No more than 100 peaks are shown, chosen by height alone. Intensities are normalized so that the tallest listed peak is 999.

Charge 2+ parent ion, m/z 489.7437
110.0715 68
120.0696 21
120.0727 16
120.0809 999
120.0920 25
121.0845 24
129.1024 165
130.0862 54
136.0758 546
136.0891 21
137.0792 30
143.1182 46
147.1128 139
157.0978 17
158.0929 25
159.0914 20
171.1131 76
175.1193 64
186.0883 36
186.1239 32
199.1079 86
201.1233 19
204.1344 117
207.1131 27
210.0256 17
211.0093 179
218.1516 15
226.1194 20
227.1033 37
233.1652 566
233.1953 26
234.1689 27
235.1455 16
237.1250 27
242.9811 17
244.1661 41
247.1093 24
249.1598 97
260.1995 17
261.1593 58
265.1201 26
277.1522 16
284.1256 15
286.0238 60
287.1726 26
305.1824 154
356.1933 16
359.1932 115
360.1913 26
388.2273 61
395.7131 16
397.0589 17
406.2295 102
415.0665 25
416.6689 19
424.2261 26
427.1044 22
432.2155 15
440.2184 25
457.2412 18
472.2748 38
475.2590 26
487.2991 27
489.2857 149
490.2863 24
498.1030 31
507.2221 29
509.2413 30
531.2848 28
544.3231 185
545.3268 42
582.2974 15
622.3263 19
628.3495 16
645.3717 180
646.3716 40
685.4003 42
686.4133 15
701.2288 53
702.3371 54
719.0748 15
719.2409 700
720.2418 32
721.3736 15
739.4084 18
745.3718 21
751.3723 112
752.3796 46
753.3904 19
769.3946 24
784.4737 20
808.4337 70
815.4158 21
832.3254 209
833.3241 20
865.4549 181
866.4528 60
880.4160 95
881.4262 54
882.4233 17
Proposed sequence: YIDDIPDK (almost certain)
Calculated mass: 977.4706 Da | Precursor mass error: +2.3 ppm | Explained intensity: 17% | Cleavages seen: 5 of 7 | Order taken from the database: P6-D7
Fragment ions:
| m/z | ion |
|---|---|
| 129.1024 | y_1-H2O |
| 130.0862 | y_1-NH3 |
| 136.0758 | immonium Y |
| 137.0792 | immonium Y isotope |
| 147.1128 | y_1 |
| 249.1598 | a_2 |
| 277.1522 | b_2 |
| 359.1932 | y_3 |
| 472.2748 | y_4 |
| 702.3371 | y_6 |
| 815.4158 | y_7 |
Likely co-fragmented peptide: LGYTGVVNR [z=2] - b_2 171.1131, y_1 175.1193, y_3 388.2273, y_4 487.2991, y_5 544.3231, y_6 645.3717, y_7 808.4337, y_8 865.4549

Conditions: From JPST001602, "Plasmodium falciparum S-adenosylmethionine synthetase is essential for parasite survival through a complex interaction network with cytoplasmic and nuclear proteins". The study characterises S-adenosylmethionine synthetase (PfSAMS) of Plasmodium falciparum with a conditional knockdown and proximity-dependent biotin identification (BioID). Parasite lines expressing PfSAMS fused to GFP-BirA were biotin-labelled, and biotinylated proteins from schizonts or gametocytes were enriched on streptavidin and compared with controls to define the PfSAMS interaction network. Protease for the digest: trypsin. Fragmented by HCD.